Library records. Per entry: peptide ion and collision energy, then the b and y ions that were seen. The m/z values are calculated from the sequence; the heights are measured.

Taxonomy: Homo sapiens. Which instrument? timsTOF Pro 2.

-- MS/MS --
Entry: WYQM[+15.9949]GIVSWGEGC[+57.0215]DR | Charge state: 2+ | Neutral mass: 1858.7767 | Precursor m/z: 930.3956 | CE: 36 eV
mass | int [%] | Ion
478.208 | 73 | b3+
507.198 | 61 | y4+
693.262 | 41 | y6+
795.349 | 50 | b6+
879.341 | 66 | y7+
894.418 | 44 | b7+
966.373 | 100 | y8+
1065.442 | 38 | y9+
1167.529 | 34 | b9+
1235.547 | 34 | y11+
1382.583 | 41 | y12+

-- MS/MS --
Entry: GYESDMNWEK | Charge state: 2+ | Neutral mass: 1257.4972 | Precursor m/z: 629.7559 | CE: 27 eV
mass | int [%] | Ion
221.092 | 62 | b2+
276.155 | 48 | y2+
350.135 | 51 | b3+
462.235 | 35 | y3+
576.278 | 75 | y4+
707.318 | 19 | y5+
797.277 | 29 | b7+
822.345 | 57 | y6+
909.377 | 100 | y7+
983.356 | 42 | b8+
1038.420 | 84 | y8+

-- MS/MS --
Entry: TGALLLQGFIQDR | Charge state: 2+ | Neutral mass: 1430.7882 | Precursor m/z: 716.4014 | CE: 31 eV
mass | int [%] | Ion
230.114 | 58 | b3+
343.198 | 81 | b4+
418.204 | 78 | y3+
456.282 | 100 | b5+
531.289 | 5 | y4+
569.366 | 73 | b6+
678.357 | 47 | y5+
697.424 | 68 | b7+
735.378 | 49 | y6+
754.446 | 32 | b8+
863.437 | 68 | y7+
976.521 | 70 | y8+
1089.605 | 44 | y9+
1273.726 | 50 | y11+

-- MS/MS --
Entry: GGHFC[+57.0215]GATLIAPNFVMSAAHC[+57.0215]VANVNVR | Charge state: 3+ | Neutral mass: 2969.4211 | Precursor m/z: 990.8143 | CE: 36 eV
mass | int [%] | Ion
399.178 | 89 | b4+
559.208 | 44 | b5+
616.230 | 44 | b6+
672.379 | 31 | y6+
687.267 | 77 | b7+
722.346 | 66 | b14++
771.447 | 51 | y7+
901.398 | 60 | b9+
943.462 | 71 | y17++
978.980 | 60 | y18++
1014.483 | 51 | b10+
1035.522 | 100 | y19++
1068.537 | 76 | y9+
1085.520 | 56 | b11+
1092.064 | 76 | y20++
1100.498 | 74 | b21++
1139.574 | 53 | y10+
1206.617 | 31 | y23++
1286.633 | 56 | y24++

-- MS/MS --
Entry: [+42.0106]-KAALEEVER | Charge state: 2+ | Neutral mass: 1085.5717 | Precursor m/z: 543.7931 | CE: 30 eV
mass | int [%] | Ion
242.150 | 36 | b2+
313.187 | 36 | b3+
403.230 | 44 | y3+
426.271 | 37 | b4+
532.273 | 42 | y4+
661.315 | 19 | y5+
774.399 | 42 | y6+
845.436 | 100 | y7+
916.473 | 14 | y8+

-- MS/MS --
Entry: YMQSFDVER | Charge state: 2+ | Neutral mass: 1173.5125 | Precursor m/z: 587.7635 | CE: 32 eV
mass | int [%] | Ion
403.230 | 38 | y3+
518.257 | 36 | y4+
665.325 | 29 | y5+
752.357 | 100 | y6+
880.416 | 51 | y7+
1011.456 | 27 | y8+

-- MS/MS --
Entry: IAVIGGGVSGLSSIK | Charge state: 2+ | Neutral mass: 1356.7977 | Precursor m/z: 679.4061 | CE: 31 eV
mass | int [%] | Ion
347.229 | 56 | y3+
434.261 | 69 | y4+
691.398 | 91 | y7+
904.510 | 54 | y10+
961.531 | 64 | y11+
1074.615 | 100 | y12+

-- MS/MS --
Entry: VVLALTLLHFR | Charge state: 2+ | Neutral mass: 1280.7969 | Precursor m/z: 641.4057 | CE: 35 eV
mass | int [%] | Ion
199.144 | 58 | b2+
312.228 | 40 | b3+
322.187 | 34 | y2+
383.265 | 24 | b4+
459.246 | 27 | y3+
496.349 | 29 | b5+
572.330 | 42 | y4+
685.414 | 27 | y5+
710.481 | 19 | b7+
786.462 | 38 | y6+
823.565 | 21 | b8+
899.546 | 100 | y7+
970.583 | 15 | y8+
1083.667 | 27 | y9+
1182.736 | 20 | y10+

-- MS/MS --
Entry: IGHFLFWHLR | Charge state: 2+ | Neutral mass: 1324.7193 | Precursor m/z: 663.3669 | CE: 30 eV
mass | int [%] | Ion
288.203 | 89 | y2+
308.172 | 69 | b3+
425.262 | 69 | y3+
455.240 | 85 | b4+
568.324 | 23 | b5+
611.341 | 39 | y4+
715.393 | 100 | b6+
758.410 | 66 | y5+
871.494 | 54 | y6+
901.472 | 82 | b7+
1018.562 | 73 | y7+
1038.531 | 62 | b8+
1151.615 | 61 | b9+

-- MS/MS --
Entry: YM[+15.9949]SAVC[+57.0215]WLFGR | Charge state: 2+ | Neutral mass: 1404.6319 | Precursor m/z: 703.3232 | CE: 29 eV
mass | int [%] | Ion
311.106 | 42 | b2+
398.138 | 67 | b3+
492.293 | 19 | y4+
568.244 | 100 | b5+
678.372 | 41 | y5+
838.403 | 47 | y6+
937.471 | 28 | y7+
1008.508 | 38 | y8+
1095.540 | 50 | y9+
1174.506 | 47 | b9+

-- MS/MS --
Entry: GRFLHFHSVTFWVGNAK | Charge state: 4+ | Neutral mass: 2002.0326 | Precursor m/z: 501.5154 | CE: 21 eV
mass | int [%] | Ion
244.645 | 64 | y5++
389.214 | 100 | y4+
411.219 | 60 | y7++
488.283 | 50 | y5+
491.754 | 53 | b8++
541.288 | 38 | b9++
591.812 | 59 | b10++
611.341 | 32 | b5+
665.346 | 89 | b11++
674.362 | 65 | y6+
758.386 | 40 | b12++
758.410 | 58 | b6+
821.430 | 30 | y7+

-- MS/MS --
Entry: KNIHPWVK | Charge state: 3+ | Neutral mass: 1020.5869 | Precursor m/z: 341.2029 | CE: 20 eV
mass | int [%] | Ion
246.181 | 82 | y2+
265.160 | 100 | y4++
356.229 | 89 | b3+
388.714 | 37 | b6++
390.232 | 78 | y6++
432.261 | 76 | y3+
447.253 | 74 | y7++
493.288 | 77 | b4+
529.313 | 81 | y4+
666.372 | 42 | y5+
776.420 | 87 | b6+

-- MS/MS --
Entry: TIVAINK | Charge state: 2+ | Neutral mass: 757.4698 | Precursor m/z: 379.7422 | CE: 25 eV
mass | int [%] | Ion
261.156 | 87 | y2+
374.240 | 83 | y3+
445.277 | 33 | y4+
544.345 | 74 | y5+
657.429 | 100 | y6+